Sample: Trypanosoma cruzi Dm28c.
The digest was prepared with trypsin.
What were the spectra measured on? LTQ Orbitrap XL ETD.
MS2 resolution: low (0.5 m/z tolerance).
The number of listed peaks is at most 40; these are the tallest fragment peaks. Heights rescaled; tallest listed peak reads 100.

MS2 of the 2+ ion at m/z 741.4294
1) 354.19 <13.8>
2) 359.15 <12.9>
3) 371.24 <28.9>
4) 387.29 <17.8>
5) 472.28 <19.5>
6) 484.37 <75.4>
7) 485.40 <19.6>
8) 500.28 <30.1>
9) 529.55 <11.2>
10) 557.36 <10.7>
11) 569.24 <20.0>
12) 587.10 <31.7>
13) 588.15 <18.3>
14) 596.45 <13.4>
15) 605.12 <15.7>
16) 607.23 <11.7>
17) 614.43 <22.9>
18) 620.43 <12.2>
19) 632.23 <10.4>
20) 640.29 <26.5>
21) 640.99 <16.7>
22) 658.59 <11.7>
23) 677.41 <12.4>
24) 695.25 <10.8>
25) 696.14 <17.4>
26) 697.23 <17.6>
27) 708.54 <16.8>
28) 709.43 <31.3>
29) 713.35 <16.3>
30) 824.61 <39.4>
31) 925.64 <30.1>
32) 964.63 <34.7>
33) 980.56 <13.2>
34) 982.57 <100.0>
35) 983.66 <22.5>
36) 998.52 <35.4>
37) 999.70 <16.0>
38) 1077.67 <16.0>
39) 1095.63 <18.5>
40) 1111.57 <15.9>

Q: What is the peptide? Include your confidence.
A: AIAMLGTSPGVLPVR
Reliability: very strong, 98%

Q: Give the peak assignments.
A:
mz,ion
982.57,y10
484.37,y4
824.61,y8
998.52,b11
500.28,b5
925.64,y9
371.24,y3
640.29,y6 or b7-H2O
983.66,y10 iso1
485.40,y4 iso1
472.28,a5
1095.63,y11
387.29,b4
999.70,b11 iso1
1077.67,y11-H2O
1111.57,b12
354.19,y3-NH3
980.56,b11-H2O
359.15,a4
557.36,b6

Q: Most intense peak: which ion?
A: m/z: 982.57 | Ion: y10 | Description: the last 10 residues (GTSPGVLPVR), charge 1+